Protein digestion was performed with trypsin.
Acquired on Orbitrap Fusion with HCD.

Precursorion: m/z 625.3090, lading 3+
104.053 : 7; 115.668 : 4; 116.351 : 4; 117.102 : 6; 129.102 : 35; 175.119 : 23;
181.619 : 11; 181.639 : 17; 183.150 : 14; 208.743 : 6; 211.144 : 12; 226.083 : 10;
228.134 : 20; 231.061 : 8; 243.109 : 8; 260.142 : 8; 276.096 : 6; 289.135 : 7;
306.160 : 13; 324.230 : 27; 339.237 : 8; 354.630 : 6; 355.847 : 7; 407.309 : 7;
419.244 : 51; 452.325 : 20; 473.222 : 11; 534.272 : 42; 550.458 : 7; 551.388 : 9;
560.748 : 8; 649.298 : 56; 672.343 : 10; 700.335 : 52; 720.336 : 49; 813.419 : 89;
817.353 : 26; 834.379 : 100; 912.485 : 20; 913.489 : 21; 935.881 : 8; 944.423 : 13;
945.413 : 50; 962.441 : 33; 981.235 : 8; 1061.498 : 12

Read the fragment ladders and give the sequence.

The precursor ion (m/z 625.3090, charge 3+) has a neutral mass of 1872.905 Da.

y series, read from the C-terminus, beginning at water plus a proton (19.018):
y1 175.119: +156.101 = R
y2 306.160: +131.041 = M
y3 419.244: +113.084 = L/I
y4 534.272: +115.028 = D
y5 649.298: +115.026 = D
y6 720.336: +71.038 = A
y7 834.379: +114.043 = N
y8 962.441: +128.062 = Q
y9 1061.498: +99.057 = V
Last y ion to MH+: 812.41 = an open gap

Take a proton (1.007) as the start and read the b series from the N-terminus:
b2 231.061: +230.054 = maybe D + D
b? 700.335: +469.274 = an open gap
b? 813.419: +113.084 = L/I
b? 912.485: +99.066 = V

Partial sequence: [gap 230.054][gap 469.274]LVQNADDLMR. Leu and Ile weigh the same, so both are written L.

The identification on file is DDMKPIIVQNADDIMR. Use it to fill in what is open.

230.054 Da is DD, whose residues add up to 230.054.
469.274 Da is MKPI, whose residues add up to 469.272.
Peptide mass: 1872.907 Da (calculated).

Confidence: near certain, 99%
Peak assignments: 175.119: y1, 306.160: y2, 419.244: y3, 534.272: y4, 649.298: y5, 720.336: y6, 834.379: y7, 962.441: y8, 1061.498: y9, 231.061: b2, 700.335: b6, 813.419: b7, 912.485: b8, 289.135: y2-NH3, 817.353: y7-NH3, 944.423: y8-H2O, 945.413: y8-NH3, 672.343: a6, 183.150: internal PI-CO, 211.144: internal PI, 228.134: internal VQ, 243.109: internal QN, 260.142: internal MK, 324.230: internal PII, 339.237: internal KPI, 452.325: internal KPII, 104.053: immonium M, 913.489: b8 iso1